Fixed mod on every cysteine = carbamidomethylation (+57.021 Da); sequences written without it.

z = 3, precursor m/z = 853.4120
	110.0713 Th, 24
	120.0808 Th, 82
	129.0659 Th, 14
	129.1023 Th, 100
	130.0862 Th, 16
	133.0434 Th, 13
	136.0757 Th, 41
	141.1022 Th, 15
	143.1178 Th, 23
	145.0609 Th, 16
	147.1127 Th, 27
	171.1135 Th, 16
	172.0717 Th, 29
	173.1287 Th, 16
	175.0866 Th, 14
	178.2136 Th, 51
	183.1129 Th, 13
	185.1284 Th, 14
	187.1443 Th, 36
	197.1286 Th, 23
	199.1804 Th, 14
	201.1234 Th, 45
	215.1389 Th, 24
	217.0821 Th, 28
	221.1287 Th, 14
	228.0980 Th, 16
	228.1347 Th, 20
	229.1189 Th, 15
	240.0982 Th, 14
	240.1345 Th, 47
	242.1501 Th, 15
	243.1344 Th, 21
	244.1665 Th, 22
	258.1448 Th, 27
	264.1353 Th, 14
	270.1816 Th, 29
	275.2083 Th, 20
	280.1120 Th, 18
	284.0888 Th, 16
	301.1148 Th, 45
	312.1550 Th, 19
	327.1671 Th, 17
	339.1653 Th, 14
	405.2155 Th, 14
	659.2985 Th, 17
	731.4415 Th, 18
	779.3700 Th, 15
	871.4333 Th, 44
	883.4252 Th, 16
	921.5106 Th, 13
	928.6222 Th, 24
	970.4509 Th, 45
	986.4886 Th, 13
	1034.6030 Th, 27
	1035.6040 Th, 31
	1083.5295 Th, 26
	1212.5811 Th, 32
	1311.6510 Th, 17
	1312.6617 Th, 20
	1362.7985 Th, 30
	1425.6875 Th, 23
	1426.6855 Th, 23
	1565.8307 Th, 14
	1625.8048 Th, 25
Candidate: none found
Precursor neutral mass: 2557.214 Da

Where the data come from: The origin of the sample is Borreliella burgdorferi. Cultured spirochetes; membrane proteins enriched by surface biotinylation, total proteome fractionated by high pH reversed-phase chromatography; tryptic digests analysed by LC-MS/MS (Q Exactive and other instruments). Sample details: run type: fraction series; strain: B31-5A4; extract: total proteome, high pH reversed-phase fractionation; fraction: fraction 14.